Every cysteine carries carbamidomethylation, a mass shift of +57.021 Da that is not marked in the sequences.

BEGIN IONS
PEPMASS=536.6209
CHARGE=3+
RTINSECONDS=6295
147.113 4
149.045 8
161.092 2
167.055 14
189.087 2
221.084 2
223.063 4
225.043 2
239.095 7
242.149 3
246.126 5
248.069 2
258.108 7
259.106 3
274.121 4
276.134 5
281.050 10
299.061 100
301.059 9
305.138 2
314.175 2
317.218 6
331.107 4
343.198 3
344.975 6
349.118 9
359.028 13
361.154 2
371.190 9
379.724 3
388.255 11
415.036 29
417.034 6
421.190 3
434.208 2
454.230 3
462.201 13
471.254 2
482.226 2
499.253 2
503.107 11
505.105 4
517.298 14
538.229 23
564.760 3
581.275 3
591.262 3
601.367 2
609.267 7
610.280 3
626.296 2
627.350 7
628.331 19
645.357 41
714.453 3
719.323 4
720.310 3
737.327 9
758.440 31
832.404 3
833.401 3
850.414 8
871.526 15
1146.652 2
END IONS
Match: TSCIFQLLQEAGIK
Confidence: secure
Close rivals: none in contention
Elemental formula: C71H118N18O22S | Monoisotopic mass: 1606.8389 Da | Share of listed intensity explained: 49% | Neutral mass: 1606.841 Da
Assigned peaks: 147.113: y1, 161.092: a2, 189.087: b2, 242.149: internal QL, 246.126: internal CI-CO, 248.069: internal SC, 258.108: internal QE, 274.121: internal CI, 276.134: internal FQ, 314.175: y6-H2O^2, 317.218: y3, 331.107: b3-H2O, 349.118: b3, 361.154: internal SCI, 371.190: internal LQE, 379.724: y7^2, 388.255: y4, 421.190: internal CIF, 434.208: a4, 462.201: b4, 517.298: y5, 581.275: a5, 591.262: b5-H2O, 609.267: b5, 627.350: y6-H2O, 628.331: y6-NH3, 645.357: y6, 719.323: b6-H2O, 737.327: b6, 758.440: y7, 832.404: b7-H2O, 833.401: b7-H2O 13C, 850.414: b7, 871.526: y8, 1146.652: y10

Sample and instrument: Sample source (organism): Homo sapiens. The sample: strain: NB4; material: cells; medium: RPMI-1640; method: label-free nanoLC-MS/MS, Q Exactive, Top10 HCD. MS/MS fragmentation: HCD.